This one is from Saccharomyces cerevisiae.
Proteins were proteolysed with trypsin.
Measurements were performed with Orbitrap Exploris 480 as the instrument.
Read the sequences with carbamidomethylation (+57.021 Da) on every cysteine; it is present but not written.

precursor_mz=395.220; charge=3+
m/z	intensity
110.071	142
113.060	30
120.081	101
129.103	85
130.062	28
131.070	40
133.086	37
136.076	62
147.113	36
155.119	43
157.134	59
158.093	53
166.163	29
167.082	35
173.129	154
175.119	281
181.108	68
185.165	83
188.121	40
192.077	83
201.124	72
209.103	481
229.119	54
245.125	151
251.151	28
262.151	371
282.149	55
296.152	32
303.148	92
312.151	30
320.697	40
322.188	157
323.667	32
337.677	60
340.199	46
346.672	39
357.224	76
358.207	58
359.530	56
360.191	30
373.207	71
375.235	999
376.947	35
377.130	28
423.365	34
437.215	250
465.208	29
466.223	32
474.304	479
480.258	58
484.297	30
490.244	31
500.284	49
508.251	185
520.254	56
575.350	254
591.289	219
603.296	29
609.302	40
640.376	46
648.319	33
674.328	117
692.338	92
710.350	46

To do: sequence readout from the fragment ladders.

Precursor (3+) at m/z 395.220: neutral mass 1182.638 Da.

y series read C-terminus first; origin at water plus a proton (19.018):
y1 175.119: +156.101 = R
y2 262.151: +87.032 = S
y3 375.235: +113.084 = L/I
y4 474.304: +99.069 = V
y5 575.350: +101.046 = T
Difference between MH+ and the last y ion: 608.30 = a stretch of undetermined residues

b series, read from the N-terminus, starting from a proton (1.007):
b2 209.103: +208.096 = a mass that would fit A + H
b3 322.188: +113.085 = L/I
b4 437.215: +115.027 = D
b5 508.251: +71.036 = A
b6 609.302: +101.051 = T
b7 710.350: +101.048 = T

Together the steps give {208.096}LDATTVLSR, with each open stretch written as its mass. Leu and Ile weigh the same, so both are written L.

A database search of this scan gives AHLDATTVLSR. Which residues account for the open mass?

AH accounts for the 208.096 gap (calc. 208.096).
Calculated mass 1182.636 Da; observed 1182.638 Da.

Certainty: secure, 99%
Marked peaks:
* 375.24 = y3
* 209.10 = b2
* 474.30 = y4
* 262.15 = y2
* 175.12 = y1
* 575.35 = y5
* 437.22 = b4
* 591.29 = b6-H2O
* 508.25 = b5
* 322.19 = b3
* 173.13 = int(TV-CO)
* 245.13 = y2-NH3
* 110.07 = imm. H
* 692.34 = b7-H2O
* 357.22 = y3-H2O
* 201.12 = int(TV)
* 373.21 = int(ATTV)
* 181.11 = a2
* 358.21 = y3-NH3
* 480.26 = a5
* 229.12 = int(LD)
* 158.09 = y1-NH3
* 710.35 = b7
* 188.12 = y3++
* 609.30 = b6
* 346.67 = b7-H2O++
* 296.15 = b6-H2O++
* 490.24 = b5-H2O
* 251.15 = int(HL)